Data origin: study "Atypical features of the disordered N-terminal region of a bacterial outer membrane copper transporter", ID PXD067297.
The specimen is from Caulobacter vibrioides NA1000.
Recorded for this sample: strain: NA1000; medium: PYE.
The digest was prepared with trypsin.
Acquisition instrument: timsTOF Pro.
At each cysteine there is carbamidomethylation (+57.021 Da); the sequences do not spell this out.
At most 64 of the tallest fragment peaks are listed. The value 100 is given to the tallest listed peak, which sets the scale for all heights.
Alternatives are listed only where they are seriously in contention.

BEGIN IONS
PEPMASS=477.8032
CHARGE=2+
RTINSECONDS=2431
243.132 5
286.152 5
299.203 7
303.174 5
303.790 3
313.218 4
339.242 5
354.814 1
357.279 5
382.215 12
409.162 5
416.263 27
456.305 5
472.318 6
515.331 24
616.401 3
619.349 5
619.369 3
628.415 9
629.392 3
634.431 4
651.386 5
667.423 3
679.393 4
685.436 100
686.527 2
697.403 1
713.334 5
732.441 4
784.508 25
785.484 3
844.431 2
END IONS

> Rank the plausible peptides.
GLVGLVLQR (highly likely, 90%)

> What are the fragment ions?
303.174 -> y2 | 416.263 -> y3 | 515.331 -> y4 | 628.415 -> y5 | 685.436 -> y6 | 784.508 -> y7 | 286.152 -> y2-NH3 | 634.431 -> b7-H2O

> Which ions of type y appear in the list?
y2, y3, y4, y5, y6 and y7.

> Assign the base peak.
The peak at m/z 685.436 is y6: the last 6 residues (GLVLQR), charge 1+.

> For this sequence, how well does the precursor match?
The m/z calculates to 477.8084, so the error is -10.8 ppm.